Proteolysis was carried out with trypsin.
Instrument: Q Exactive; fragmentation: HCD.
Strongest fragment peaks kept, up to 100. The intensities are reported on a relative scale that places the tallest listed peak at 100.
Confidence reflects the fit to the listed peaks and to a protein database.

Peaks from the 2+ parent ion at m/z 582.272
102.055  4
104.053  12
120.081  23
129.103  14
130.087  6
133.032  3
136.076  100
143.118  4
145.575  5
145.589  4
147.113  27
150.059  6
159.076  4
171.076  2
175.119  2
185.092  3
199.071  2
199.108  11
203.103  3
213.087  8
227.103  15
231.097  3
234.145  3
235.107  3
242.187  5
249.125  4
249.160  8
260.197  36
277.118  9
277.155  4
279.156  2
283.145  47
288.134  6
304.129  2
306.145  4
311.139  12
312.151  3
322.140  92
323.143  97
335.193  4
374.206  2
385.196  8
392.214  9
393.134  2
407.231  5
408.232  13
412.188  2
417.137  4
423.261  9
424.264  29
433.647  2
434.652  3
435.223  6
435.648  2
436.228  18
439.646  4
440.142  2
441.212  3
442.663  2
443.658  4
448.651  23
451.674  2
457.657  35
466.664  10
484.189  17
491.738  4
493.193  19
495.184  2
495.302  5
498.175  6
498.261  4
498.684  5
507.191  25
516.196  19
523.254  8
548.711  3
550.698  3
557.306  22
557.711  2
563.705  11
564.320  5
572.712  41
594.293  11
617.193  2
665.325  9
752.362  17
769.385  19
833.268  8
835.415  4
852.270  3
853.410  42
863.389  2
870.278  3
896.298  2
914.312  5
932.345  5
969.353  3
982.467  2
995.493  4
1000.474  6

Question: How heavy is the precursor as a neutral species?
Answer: It is 1162.529 Da, since (m/z − 1.00728) × 2 gives that value.

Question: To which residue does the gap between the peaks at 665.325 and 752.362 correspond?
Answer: The observed gap, 87.037, agrees with the residue mass of serine (S), 87.032.

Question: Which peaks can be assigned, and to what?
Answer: 147.113 [y1 +K]; 234.145 [y2 +S]; 335.193 [y3 +T]; 392.214 [y4 +G]; 523.254 [y5 +M]; 594.293 [y6 +A]; 665.325 [y7 +A]; 752.362 [y8 +S]; 853.410 [y9 +T]; 1000.474 [y10 +F]; 311.139 [b2 +YF]; 412.188 [b3 +T]; 129.103 [y1-18]; 130.087 [y1-17]; 374.206 [y4-18]; 982.467 [y10-18]; 491.738 [y10-18^2]; 283.145 [a2]; 104.053 [imm(M)]; 120.081 [imm(F)]; 136.076 [imm(Y)]

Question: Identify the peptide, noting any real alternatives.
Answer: YFTSAAMGTSK
Confidence: 99%
Other possibilities: none